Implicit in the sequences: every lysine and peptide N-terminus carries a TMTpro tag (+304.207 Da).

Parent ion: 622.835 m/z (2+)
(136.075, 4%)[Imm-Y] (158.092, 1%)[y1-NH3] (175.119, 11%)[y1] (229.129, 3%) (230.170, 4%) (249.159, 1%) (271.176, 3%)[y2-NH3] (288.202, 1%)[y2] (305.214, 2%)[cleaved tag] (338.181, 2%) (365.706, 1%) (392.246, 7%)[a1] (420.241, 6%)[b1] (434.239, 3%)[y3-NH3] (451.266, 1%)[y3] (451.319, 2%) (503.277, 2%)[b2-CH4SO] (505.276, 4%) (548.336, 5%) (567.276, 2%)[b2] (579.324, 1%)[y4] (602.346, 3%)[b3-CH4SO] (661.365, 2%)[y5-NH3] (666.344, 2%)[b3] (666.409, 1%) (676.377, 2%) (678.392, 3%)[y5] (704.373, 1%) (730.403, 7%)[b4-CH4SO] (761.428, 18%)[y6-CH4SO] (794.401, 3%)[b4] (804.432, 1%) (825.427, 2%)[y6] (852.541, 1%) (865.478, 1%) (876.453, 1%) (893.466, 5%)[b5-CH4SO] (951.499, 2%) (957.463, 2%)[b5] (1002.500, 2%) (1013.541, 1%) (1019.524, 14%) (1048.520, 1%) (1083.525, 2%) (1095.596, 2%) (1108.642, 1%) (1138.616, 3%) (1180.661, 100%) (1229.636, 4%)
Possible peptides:
#1 DM[+15.9949]VQYLR - almost certain
Mods: oxidation on M2
Calculated monoisotopic mass: 1243.6555 Da
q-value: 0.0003
Source protein: Isoamyl acetate-hydrolyzing esterase 1 homolog (Iah1, Q9DB29)
Position in protein: 113-119
Residues whose order the peaks leave open: none

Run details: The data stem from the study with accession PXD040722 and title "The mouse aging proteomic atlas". The biological material was derived from Mus musculus. Proteolytic enzyme: trypsin. MS used: Orbitrap Fusion Lumos.